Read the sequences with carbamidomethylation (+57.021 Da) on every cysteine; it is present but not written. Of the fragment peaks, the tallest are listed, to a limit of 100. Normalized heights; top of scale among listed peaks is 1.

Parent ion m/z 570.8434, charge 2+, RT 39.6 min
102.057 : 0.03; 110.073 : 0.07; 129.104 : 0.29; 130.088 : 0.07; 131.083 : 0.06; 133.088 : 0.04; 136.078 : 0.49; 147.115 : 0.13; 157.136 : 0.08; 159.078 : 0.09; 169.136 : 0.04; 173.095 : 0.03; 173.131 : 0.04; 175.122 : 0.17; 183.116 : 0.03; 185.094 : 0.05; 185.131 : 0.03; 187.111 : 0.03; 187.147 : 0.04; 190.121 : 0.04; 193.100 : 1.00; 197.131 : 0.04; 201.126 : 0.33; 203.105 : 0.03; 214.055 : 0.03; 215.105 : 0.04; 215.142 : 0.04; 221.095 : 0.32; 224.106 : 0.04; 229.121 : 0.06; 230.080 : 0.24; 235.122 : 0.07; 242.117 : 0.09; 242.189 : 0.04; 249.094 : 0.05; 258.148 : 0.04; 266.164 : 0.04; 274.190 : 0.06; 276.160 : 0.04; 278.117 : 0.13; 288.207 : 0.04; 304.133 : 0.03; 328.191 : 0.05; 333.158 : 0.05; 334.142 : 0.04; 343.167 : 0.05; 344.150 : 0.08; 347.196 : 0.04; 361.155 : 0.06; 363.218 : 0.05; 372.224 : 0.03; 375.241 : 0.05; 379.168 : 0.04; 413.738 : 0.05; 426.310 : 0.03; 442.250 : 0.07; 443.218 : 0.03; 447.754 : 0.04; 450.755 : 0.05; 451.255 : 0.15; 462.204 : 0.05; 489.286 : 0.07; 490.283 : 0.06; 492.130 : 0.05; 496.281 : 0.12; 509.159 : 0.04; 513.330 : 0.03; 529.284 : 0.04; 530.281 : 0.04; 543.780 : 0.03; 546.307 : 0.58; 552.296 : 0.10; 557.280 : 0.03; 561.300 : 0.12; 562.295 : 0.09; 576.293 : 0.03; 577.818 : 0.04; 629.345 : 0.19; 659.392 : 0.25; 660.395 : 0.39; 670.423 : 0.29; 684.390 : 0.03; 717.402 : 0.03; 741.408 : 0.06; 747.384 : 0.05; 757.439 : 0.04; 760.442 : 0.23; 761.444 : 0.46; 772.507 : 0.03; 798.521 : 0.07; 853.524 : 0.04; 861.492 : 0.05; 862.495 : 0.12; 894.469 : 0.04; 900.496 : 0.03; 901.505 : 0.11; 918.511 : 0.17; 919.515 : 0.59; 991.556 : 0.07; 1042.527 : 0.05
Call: DNLKPLLAEK (prob. 0.90)
PTMs: none | Theoretical neutral mass: 1139.6550 Da | Cleavages seen: 7 of 9 | Protein: Peptidoglycan DD-metalloendopeptidase family protein (RAK27_05035, A0AAW9K439) | Residues: 100-109 | Organism: Carnobacterium maltaromaticum | Order not shown by the fragments: P5-L7
Peak assignments: 102.057 -> imm(E); 129.104 -> y1-H2O; 130.088 -> y1-NH3; 147.115 -> y1; 230.080 -> b2; 258.148 -> y2-H2O; 276.160 -> y2; 343.167 -> b3; 347.196 -> y3; 513.330 -> y9++; 670.423 -> y6; 798.521 -> y7
Apparently also in the isolation window: GYGTTLGNSLR/2 at m/z 569.80, with 175.122 -> y1; 221.095 -> b2; 278.117 -> b3; 288.207 -> y2; 375.241 -> y3; 379.168 -> b4; 489.286 -> y4; 546.307 -> y5; 659.392 -> y6; 760.442 -> y7; 861.492 -> y8; 918.511 -> y9

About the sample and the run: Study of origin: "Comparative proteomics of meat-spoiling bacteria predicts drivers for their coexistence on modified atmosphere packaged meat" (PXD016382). Cells lysed in 8 M urea by bead beating, reduced (DTT), alkylated (chloroacetamide), trypsin digested, desalted; nanoLC C18 50 min gradient on Q Exactive HF-X, DDA, HCD, positive mode, label-free quantification. Experimental condition: material: bacterial cells; medium: meat simulation medium; time: exponential growth phase. Digestion enzyme: trypsin. Which instrument and fragmentation? Q Exactive HF-X and HCD.